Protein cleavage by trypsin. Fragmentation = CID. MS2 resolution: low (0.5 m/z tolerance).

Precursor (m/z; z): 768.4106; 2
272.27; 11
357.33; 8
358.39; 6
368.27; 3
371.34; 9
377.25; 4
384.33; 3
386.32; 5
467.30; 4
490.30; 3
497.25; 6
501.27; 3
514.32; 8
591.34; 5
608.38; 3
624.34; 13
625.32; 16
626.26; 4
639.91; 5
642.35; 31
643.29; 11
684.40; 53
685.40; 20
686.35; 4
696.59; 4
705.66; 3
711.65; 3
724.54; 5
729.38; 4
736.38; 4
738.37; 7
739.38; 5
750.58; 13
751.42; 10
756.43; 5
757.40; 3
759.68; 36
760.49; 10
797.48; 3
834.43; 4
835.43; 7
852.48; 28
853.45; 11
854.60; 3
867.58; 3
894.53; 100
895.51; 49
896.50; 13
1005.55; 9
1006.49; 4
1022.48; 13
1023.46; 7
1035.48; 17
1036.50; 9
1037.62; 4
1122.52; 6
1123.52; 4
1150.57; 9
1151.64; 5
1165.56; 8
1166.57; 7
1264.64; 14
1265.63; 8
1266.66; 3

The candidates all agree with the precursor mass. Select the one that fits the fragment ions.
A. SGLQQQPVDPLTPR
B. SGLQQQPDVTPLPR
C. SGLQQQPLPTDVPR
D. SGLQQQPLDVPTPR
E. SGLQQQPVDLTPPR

Answer: C
Counting the matched b and y ions gives 13 for A, 15 for B, 17 for C, 15 for D and 13 for E.

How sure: 0.99
Peak annotations:
272.27 y2
368.27 b4-H2O
371.34 y3
386.32 b4
497.25 b5-NH3
514.32 b5
624.34 b6-H2O
625.32 b6-NH3
626.26 b6-NH3 13C
639.91 y11^2
642.35 b6
643.29 b6 13C
684.40 y6
685.40 y6 13C
696.59 y12^2
739.38 b7
759.68 precursor-H2O^2
797.48 y7
834.43 b8-H2O
835.43 b8-NH3
852.48 b8
853.45 b8 13C
894.53 y8
895.51 y8 13C
1005.55 y9-NH3
1006.49 y9-NH3 13C
1022.48 y9
1023.46 y9 13C
1150.57 y10
1151.64 y10 13C
1165.56 b11
1166.57 b11 13C
1264.64 b12
1265.63 b12 13C